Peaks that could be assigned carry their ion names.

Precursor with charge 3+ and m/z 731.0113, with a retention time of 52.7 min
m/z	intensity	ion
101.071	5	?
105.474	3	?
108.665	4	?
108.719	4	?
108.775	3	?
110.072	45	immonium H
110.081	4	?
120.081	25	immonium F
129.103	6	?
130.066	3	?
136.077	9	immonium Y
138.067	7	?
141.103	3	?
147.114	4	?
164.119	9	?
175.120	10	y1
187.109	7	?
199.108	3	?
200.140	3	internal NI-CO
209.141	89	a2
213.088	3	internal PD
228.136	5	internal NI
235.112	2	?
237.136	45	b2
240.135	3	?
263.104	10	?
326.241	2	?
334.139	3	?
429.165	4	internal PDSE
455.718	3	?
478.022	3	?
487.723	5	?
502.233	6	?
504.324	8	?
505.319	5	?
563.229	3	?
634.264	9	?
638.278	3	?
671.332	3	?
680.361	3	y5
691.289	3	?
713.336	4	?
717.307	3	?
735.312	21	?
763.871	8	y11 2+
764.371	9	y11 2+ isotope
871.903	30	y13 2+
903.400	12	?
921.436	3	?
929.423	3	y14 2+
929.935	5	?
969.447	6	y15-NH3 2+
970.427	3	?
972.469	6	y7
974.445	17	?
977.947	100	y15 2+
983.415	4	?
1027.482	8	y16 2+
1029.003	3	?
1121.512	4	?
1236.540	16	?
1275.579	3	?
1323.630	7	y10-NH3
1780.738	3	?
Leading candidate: HVPDSEWPRDYEFMNIR
How sure: almost certain, 99%
Close rivals: none
Matched intensity: 64%
Cleavages seen: 8 of 16
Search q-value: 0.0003

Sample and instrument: The sample derives from Saccharomyces cerevisiae. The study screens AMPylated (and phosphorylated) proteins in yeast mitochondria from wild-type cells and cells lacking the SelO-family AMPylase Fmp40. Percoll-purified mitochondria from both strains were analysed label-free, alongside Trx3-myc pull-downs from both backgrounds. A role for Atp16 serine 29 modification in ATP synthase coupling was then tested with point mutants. Enzyme: trypsin. Fragmentation was done with HCD.